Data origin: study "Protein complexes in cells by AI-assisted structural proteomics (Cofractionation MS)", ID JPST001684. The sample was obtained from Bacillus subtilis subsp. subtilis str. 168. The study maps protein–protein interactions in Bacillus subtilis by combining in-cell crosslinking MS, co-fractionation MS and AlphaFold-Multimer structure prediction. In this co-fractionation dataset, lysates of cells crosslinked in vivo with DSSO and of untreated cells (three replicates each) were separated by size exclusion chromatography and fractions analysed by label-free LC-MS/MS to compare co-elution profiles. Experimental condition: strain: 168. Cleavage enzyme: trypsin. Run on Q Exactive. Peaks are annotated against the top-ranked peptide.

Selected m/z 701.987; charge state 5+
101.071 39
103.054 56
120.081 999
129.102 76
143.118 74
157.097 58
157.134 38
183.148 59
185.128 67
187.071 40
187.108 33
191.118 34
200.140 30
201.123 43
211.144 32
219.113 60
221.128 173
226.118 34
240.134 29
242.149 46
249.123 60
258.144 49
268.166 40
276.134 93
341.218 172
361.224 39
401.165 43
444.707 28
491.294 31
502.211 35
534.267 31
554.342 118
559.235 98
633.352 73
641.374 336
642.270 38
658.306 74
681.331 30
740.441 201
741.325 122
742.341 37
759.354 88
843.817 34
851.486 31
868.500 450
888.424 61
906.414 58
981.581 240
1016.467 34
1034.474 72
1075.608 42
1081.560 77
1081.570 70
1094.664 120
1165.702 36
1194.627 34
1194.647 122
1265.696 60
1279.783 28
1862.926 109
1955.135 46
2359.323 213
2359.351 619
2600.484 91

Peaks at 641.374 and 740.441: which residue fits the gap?
The gap amounts to 99.067; the matching residue is valine (V) at residue mass 99.068.

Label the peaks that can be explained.
y3 +PPK	341.22
y5 +GR	554.34
y6 +S	641.37
y7 +V	740.44
y8 +Q	868.50
y9 +L	981.58
y9++	491.29
y10 +L	1094.66
y11 +A	1165.70
y18	1955.14
y22	2359.35
y24+++ +GI	843.82
y25 +A	2600.48
b2 +VG	157.10
b4 +ED	401.17
b5 +T	502.21
b6 +G	559.24
b7 +V	658.31
b8 +T	759.35
b9 +F	906.41
b11 +AG	1034.47
y8-NH3	851.49
b9-H2O	888.42
b11-H2O	1016.47
a2	129.10
a3	258.14
internal LA-CO	157.13
internal IP-CO	183.15
internal LA	185.13
internal GE	187.07
internal VS	187.11
internal FA-CO	191.12
internal VT	201.12
internal IP	211.14
internal FA	219.11
internal TF-CO	221.13
internal LQ	242.15
internal TF	249.12
internal GIP	268.17
internal FAG	276.13
internal PLGHE	534.27
internal PLGHEF	681.33
Q immonium	101.07
F immonium	120.08

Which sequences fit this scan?
VGEDTGVTFAGIPLGHEFTSLVLALLQVSGRPPK - confident

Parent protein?
NADH dehydrogenase (ahpF, P42974), residues 69 to 102.

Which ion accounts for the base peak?
m/z 120.081 is due to F immonium, that is, the immonium ion of phenylalanine.

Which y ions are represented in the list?
y3, y5, y6, y7, y8, y9, y10, y11, y18, y22, y24 and y25.

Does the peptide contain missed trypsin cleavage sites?
Count: 0.